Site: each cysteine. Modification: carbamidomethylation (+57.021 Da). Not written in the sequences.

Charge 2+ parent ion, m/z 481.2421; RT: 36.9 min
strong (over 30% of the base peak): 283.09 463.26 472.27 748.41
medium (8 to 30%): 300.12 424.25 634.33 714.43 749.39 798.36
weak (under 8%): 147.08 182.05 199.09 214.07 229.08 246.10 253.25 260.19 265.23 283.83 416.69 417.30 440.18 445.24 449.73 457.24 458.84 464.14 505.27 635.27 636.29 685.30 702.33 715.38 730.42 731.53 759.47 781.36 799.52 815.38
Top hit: GGVNENMIK - 99%
Chemical formula: C39H68N12O14S; Calculated monoisotopic mass: 960.4699 Da; Mass error: -0.2 ppm; Share of listed intensity explained: 45%; Cleavages seen: 6 of 8; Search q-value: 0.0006; From protein: RNA-binding protein (HNR31_000308, A0A7V9Z3X2); Residues: 26-34; Precursor neutral mass: 960.470 Da
Peak assignments: 748.41 = y6, 472.27 = parent-18(2+), 300.12 = a4, 749.39 = y6 M+1, 424.25 = y7(2+), 798.36 = b8-17, 634.33 = y5, 505.27 = y4, 685.30 = b7-17, 815.38 = b8, 214.07 = b3, 260.19 = y2, 147.08 = y1, 730.42 = y6-18, 635.27 = y5 M+1, 253.25 = y4(2+), 702.33 = b7, 440.18 = b5-17, 457.24 = b5, 799.52 = b8-17 M+1

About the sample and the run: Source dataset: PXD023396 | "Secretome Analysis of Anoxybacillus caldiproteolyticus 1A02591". The sample originates from Thermaerobacillus caldiproteolyticus. Proteins were proteolysed with trypsin. MS/MS on LTQ Orbitrap Elite, fragmentation by CID. The fragment scans are low resolution (about ±0.5 m/z).